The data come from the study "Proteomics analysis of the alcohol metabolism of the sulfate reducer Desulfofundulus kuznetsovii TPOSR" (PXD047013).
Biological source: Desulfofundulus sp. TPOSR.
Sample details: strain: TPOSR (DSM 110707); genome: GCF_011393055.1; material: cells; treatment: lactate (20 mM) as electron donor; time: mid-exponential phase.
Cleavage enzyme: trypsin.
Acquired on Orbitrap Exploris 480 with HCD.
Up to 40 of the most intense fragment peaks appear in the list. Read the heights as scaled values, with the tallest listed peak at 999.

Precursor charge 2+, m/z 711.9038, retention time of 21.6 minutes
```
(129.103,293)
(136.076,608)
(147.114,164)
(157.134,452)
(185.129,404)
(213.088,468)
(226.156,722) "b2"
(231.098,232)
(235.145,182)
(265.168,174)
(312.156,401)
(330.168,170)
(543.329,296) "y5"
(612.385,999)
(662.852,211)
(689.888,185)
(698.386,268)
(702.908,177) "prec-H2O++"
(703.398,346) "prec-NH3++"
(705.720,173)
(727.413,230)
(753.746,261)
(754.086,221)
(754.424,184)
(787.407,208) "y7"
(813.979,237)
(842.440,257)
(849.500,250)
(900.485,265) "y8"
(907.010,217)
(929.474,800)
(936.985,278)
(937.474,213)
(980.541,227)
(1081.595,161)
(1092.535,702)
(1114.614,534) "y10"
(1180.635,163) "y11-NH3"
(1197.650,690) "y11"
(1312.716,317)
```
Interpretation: KPT(-h2o)TILEDATVPR (less likely)
Measured neutral mass: 1421.793 Da